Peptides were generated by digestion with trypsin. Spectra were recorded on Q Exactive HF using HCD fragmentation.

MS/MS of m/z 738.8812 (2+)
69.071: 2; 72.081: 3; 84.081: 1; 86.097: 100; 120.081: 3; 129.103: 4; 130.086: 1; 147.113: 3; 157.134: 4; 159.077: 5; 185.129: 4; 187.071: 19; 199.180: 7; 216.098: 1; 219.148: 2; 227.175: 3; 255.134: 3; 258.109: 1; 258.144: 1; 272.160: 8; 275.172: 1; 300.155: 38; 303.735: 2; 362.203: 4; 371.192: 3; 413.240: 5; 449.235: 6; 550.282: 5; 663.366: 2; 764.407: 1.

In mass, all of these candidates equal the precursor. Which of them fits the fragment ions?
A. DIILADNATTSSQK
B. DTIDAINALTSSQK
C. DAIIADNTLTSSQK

Answer: C
Matched b and y ions per candidate: 5 for A, 6 for B and 10 for C.

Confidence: high, 99%
Assignments:
imm. K-17	84.081
imm. L/I	86.097
y1-18	129.103
y1-17	130.086
y1	147.113
int. AI-28	157.134
a2	159.077
int. AI	185.129
b2	187.071
int. II-28	199.180
int. NT	216.098
int. II	227.175
y2-17	258.144
a3	272.160
y2	275.172
b3	300.155
y3	362.203
b4	413.240
y4	449.235
y5	550.282
y6	663.366
y7	764.407